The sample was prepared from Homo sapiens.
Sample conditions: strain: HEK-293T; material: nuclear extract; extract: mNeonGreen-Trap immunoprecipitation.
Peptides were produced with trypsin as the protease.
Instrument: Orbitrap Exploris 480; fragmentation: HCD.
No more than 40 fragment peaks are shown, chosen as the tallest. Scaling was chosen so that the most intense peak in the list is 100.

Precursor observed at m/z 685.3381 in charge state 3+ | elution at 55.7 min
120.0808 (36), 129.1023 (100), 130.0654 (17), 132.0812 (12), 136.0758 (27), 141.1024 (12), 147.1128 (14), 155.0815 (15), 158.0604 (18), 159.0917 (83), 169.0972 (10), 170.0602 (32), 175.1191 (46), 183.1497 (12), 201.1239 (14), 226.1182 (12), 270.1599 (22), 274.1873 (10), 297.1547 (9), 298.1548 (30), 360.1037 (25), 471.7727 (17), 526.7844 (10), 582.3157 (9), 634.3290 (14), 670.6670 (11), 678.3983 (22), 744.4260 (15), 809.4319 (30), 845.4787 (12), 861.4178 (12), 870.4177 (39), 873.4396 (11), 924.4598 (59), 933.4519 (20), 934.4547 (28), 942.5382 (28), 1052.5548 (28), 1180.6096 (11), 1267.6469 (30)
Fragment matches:
- 175.1191: y1
- 678.3983: y5
- 809.4319: y6
- 924.4598: y7
- 1052.5548: y8
- 526.7844: y8++
- 1180.6096: y9
- 1267.6469: y10
- 634.3290: y10++
- 870.4177: y14++
- 934.4547: y15++
- 861.4178: y14-H2O++
- 298.1548: b2-NH3
- 201.1239: int IS
- 360.1037: int DED
- 136.0758: imm. Y
- 159.0917: imm. W
Match: WKDEDISQKDMYNIIR
How sure: 0.99
Mods: none | Formula: C90H140N24O29S | Theoretical neutral mass: 2052.9939 Da | Precursor error: -0.7 ppm | Intensity explained: 53% | Protein's organism: Homo sapiens | Observed mass: 2052.992 Da | Residues the ladder does not order: D3-I6, Y12-I15